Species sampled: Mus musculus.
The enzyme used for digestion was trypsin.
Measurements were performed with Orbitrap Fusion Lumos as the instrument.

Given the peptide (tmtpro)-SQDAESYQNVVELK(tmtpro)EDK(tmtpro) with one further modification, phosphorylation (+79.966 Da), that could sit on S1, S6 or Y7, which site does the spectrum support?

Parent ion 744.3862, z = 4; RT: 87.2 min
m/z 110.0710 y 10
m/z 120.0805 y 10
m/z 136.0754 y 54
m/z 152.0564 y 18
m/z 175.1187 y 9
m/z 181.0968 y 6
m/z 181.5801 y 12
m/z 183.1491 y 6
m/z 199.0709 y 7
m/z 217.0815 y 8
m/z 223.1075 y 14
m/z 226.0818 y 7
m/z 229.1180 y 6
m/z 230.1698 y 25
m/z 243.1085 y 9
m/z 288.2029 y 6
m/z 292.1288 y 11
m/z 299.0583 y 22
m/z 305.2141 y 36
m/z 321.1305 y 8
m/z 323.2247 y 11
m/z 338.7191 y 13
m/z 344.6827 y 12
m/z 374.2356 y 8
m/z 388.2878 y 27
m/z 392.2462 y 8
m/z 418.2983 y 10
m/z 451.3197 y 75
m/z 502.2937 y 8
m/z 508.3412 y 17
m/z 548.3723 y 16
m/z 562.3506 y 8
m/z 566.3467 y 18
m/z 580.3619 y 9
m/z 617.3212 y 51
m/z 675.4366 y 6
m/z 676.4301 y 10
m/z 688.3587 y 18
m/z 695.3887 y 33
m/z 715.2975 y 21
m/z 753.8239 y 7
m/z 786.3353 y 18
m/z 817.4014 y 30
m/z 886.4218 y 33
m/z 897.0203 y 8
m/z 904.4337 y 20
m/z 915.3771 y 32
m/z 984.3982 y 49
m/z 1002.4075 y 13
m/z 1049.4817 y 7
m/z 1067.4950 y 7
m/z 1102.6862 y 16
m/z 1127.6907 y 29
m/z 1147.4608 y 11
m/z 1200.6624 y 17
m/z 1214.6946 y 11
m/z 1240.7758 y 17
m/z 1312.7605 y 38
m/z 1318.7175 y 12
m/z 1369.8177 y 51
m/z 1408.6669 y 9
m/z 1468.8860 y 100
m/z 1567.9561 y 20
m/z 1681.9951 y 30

The site is S1: (tmtpro)-S(ph)QDAESYQNVVELK(tmtpro)EDK(tmtpro). The observation of b3 at 715.2975, b4 at 786.3353 and b5 at 915.3771 is consistent with S1 and inconsistent with S6. Putting the modification on S1 matches b3 at 715.2975, b4 at 786.3353 and b5 at 915.3771; putting it on Y7 does not.

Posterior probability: 99%
Peak labels: Imm-Y (136.0754); int ES-H2O (199.0709); int ES (217.0815); int VE (229.1180); int QN (243.1085); int YQ (292.1288); cleaved tag (305.2141); y1 (451.3197); b2-H3PO4 (502.2937); int K(tmtpro)E (562.3506); y2 (566.3467); b3-H3PO4 (617.3212); int ELK(tmtpro) (675.4366); b4-H3PO4 (688.3587); y3 (695.3887); b3 (715.2975); b4 (786.3353); b5-H3PO4 (817.4014); y10-NH3^2+ (897.0203); b6-H3PO4 (904.4337); b5 (915.3771); b6-H2O (984.3982); b6 (1002.4075); b7-H3PO4 (1067.4950); y4 (1127.6907); b7-H2O (1147.4608); y5 (1240.7758); y6 (1369.8177); b10-H3PO4 (1408.6669); y7 (1468.8860); y8 (1567.9561); y9 (1681.9951)